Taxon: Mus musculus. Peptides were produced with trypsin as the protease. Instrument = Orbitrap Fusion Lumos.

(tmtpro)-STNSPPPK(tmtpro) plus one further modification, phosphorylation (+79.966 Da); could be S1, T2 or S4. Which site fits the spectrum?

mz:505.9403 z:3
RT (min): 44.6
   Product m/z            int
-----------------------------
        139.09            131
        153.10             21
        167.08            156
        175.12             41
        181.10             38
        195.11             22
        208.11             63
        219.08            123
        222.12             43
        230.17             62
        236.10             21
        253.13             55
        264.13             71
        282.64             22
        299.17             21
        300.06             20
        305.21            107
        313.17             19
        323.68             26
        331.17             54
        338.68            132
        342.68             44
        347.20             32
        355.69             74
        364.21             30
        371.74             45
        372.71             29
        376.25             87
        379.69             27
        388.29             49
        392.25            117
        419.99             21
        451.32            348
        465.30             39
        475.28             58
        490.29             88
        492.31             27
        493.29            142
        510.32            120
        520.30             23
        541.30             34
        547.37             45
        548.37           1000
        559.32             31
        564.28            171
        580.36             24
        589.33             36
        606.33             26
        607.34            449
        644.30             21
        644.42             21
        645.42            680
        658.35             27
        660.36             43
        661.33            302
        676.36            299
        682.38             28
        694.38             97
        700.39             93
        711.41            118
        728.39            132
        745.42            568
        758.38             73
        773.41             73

Localization to S4 is in line with b2 at 493.29 and b3 at 607.34; localization to T2 is not. Localization to S4 is in line with b1 at 392.25, b2 at 493.29 and b3 at 607.34; localization to S1 is not. S4 carries the modification: (tmtpro)-STNS(ph)PPPK(tmtpro).

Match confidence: almost certain, 99%
Assigned peaks:
195.11,PP internal
305.21,intact tag
371.74,y4^2
392.25,b1
451.32,y1
465.30,a2
475.28,b2-H2O
493.29,b2
548.37,y2
589.33,b3-H2O
607.34,b3
645.42,y3
676.36,b4-H3PO4
773.41,b5-H3PO4